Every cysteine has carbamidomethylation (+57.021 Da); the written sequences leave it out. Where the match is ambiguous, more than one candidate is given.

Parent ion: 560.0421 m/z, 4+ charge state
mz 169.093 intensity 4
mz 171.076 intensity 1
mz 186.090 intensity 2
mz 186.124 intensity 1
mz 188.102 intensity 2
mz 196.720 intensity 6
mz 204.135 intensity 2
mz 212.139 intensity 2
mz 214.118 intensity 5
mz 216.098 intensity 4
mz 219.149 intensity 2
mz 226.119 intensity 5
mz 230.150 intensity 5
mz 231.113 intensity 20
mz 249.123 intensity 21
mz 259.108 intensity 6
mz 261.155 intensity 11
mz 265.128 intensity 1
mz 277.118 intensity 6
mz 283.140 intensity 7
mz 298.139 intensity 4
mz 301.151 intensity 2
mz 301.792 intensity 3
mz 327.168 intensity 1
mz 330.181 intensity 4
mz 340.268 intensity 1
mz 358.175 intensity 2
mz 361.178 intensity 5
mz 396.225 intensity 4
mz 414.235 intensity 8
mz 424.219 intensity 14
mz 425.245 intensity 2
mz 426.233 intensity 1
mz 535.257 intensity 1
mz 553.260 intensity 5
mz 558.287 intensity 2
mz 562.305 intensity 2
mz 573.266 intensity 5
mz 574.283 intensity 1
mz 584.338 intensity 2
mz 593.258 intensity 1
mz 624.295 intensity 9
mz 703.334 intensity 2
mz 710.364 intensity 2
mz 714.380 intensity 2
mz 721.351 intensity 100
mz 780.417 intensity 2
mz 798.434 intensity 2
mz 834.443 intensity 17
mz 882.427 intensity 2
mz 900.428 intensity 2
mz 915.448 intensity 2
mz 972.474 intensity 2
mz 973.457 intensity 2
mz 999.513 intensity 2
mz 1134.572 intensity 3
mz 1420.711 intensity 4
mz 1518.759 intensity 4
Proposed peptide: EFVNTKVDGLGDKLPAEYGGK
Estimated confidence: 99%
Precursor mass error: +0.8 ppm; Share of listed intensity explained: 75%; Cleavages seen: 11 of 20; Protein: Phosphatidylinositol transfer protein SFH5 (SMACR_03640, A0A8S8ZAY3); Position in protein: 327-347; Species: Sordaria macrospora; Order not shown by the fragments: E1-F2, V3-K6, D8-L10, G11-K13, G20-K21
Marked peaks:
186.124 y2-H2O
188.102 int. NT-CO
204.135 y2
212.139 int. TK-H2O
214.118 int. VN
216.098 int. NT
230.150 int. TK
249.123 a2
259.108 b2-H2O
261.155 y3
277.118 b2
298.139 int. PAE
301.151 int. GDK
358.175 b3-H2O
361.178 y7²⁺
414.235 int. LGDK
424.219 y4
535.257 y5-H2O
553.260 y5
562.305 b16³⁺
573.266 b5-H2O
624.295 y6
703.334 y7-H2O
710.364 y14²⁺
721.351 y7
798.434 b15-H2O²⁺
834.443 y8
915.448 b8-H2O
972.474 b9-H2O
973.457 b9-NH3
1134.572 y11
1518.759 y15

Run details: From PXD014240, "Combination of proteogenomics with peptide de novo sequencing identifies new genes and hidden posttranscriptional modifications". The sample material stems from Sordaria macrospora. Conditions of this sample: strain: R19027 (wild type); genotype: wild type; genome: PRJNA391581; material: mycelium; time: 7 days; medium: BMM liquid medium; method: trypsin digestion, pH 8. Cleavage enzyme: trypsin.